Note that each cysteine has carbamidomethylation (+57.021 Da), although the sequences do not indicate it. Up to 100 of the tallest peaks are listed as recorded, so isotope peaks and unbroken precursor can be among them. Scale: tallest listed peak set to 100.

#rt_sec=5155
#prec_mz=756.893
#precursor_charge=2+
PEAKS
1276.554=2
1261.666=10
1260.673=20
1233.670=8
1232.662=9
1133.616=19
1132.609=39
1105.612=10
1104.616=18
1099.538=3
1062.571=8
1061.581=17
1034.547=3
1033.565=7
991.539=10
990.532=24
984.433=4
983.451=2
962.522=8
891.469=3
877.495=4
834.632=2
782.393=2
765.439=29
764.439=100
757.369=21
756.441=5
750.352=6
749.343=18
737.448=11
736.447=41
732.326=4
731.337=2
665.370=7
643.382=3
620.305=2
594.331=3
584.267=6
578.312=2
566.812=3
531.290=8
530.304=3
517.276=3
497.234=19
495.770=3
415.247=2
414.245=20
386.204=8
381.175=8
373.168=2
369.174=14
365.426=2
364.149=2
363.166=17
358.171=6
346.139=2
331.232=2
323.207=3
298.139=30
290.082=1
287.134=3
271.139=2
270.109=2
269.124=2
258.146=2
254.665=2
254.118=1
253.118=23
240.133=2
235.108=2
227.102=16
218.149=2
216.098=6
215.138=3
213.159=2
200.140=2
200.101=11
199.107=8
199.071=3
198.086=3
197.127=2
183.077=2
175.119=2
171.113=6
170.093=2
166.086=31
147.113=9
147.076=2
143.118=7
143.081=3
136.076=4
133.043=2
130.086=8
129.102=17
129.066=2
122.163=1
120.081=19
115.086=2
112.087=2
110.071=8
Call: VASRPGPVPEAAQSF
Match probability: 99%
Calculated mass: 1511.7732 Da
Cleavages seen: 10 of 14
Protein: Myosin-14 (Myh14, Q6URW6)
Residues whose order the peaks leave open: V1-A2, P5-P7, P9-E10
Annotation: R-NH3 immonium = 112.087, int AA-CO = 115.086, F immonium = 120.081, int AA = 143.081, a2 = 143.118, y1 = 166.086, b2 = 171.113, int PV = 197.127, int QS-H2O = 198.086, int PE-CO = 199.107, int AQ = 200.101, int QS = 216.098, int PE = 227.102, y2-H2O = 235.108, b3-H2O = 240.133, y2 = 253.118, b3 = 258.146, int AQS-H2O = 269.124, int AAQ = 271.139, int AQS = 287.134, int PEA = 298.139, int AAQS = 358.171, y3-H2O = 363.166, y3-NH3 = 364.149, int PEAA = 369.174, y3 = 381.175, b4 = 414.245, b4 M+1 = 415.247, b10(2+) = 495.770, int PEAAQ = 497.234, b11(2+) = 531.290, b12(2+) = 566.812, int PEAAQS = 584.267, b7 = 665.370, y7-H2O = 731.337, y7-NH3 = 732.326, a8 = 736.447, a8 M+1 = 737.448, y7 = 749.343, y7 M+1 = 750.352, b8 = 764.439, b8 M+1 = 765.439, b10 = 990.532, b10 M+1 = 991.539, b11 = 1061.581, y11 = 1099.538, a12 = 1104.616, a12 M+1 = 1105.612, b12 = 1132.609, b12 M+1 = 1133.616, b13 = 1260.673, b13 M+1 = 1261.666

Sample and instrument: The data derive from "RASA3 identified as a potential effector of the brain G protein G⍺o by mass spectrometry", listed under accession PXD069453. Organism: Mus musculus. Sample conditions: material: whole brain lysate immunoprecipitate; treatment: control IgG IP; extract: gel plug in-gel tryptic digest. Cleavage enzyme: trypsin. Fragmentation was carried out by HCD, with Q Exactive Plus as the instrument.